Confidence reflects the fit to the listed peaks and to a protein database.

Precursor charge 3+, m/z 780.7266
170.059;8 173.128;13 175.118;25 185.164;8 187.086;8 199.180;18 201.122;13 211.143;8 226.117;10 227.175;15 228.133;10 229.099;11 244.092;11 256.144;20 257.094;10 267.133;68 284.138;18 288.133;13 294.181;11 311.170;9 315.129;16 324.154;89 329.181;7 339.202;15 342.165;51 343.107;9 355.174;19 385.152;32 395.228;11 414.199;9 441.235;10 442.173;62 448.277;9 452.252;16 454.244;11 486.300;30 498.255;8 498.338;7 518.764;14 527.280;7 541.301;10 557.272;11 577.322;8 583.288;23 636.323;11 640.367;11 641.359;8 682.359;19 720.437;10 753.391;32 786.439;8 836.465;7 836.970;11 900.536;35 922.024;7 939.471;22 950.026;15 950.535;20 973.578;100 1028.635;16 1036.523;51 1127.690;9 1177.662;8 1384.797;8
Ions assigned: [(294.181, "y2"), (395.228, "y3"), (452.252, "y4"), (583.288, "y5"), (682.359, "y6"), (753.391, "y7"), (939.471, "y8"), (1036.523, "y9"), (518.764, "y9 2+"), (227.175, "b2"), (541.301, "b5"), (640.367, "b6"), (199.180, "a2"), (315.129, "int(DQA)"), (355.174, "int(PWA)"), (414.199, "int(DQAV)"), (454.244, "int(PWAV)")]
Top hit: LLDQAVFTTEWPWAVMGTFK (prob. 0.99)
PTMs: none
Chemical formula: C112H162N24O29S
Matched intensity: 26%
Protein's organism: Nitrospira moscoviensis
Order not fixed by the main ion series: D3-A5, F7-W11, F19-K20

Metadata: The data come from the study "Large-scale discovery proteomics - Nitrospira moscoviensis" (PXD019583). Source organism: Nitrospira moscoviensis. Recorded for this sample: run type: fraction series; strain: M-1; genome: NZ_CP011801.1; material: cells; medium: NOB mineral salts medium with nitrite; setting: membrane bioreactor, steady state; extract: soluble protein fraction, high pH reversed-phase fractionated; fraction: high pH fraction 8. Proteolytic enzyme: trypsin. Instrument used: Q Exactive.